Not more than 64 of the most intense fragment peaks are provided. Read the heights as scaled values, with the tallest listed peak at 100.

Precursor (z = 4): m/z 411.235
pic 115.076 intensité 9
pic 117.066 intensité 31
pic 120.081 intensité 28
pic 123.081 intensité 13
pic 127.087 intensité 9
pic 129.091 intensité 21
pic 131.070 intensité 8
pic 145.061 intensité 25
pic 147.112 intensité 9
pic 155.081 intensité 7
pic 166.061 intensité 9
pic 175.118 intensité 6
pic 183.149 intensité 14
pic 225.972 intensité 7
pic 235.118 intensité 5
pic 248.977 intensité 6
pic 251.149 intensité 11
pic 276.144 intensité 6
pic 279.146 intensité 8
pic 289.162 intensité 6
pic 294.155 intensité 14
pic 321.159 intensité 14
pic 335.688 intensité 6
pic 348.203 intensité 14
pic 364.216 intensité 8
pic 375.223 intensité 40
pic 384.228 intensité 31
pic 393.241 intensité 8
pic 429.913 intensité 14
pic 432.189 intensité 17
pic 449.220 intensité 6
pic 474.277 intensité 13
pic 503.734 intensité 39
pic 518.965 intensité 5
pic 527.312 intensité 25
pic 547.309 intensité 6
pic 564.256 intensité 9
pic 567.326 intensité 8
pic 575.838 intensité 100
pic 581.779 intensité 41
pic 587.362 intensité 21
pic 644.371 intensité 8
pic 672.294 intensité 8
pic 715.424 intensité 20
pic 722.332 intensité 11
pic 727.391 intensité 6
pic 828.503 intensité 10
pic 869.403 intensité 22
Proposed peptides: {"SGPIHPPQIQLK(+57.02)NR": 0.90}
Modifications: carbamidomethylation on K12 | Chemical formula: C72H120N24O20 | Calculated mass: 1640.9111 Da | Explained intensity: 54% | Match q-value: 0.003
What each peak is: 175.118 -> y1 | 289.162 -> y2 | 474.277 -> y3 | 587.362 -> y4 | 715.424 -> y5 | 828.503 -> y6 | 527.312 -> y8^2 | 575.838 -> y9^2 | 384.228 -> y9^3 | 644.371 -> y10^2 | 429.913 -> y10^3 | 375.223 -> y12^4 | 518.965 -> y13^3 | 145.061 -> b2 | 567.326 -> y9-NH3^2 | 117.066 -> a2 | 127.087 -> internal-GP-CO | 155.081 -> internal-GP | 235.118 -> internal-HP | 251.149 -> internal-IH | 348.203 -> internal-PIH

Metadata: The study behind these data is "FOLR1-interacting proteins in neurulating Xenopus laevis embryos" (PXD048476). Derived from Xenopus laevis. The study asks how folate receptor 1 (FOLR1) acts during neural tube formation beyond its role in folate transport. FOLR1 was immunoprecipitated from lysates of neurulating Xenopus laevis embryos, and the co-precipitated proteins were identified by LC-MS/MS. Control immunoprecipitations used anti-GFP antibody or normal rabbit IgG. The protein sample was treated with trypsin for digestion. The mass spectrometer was Q Exactive.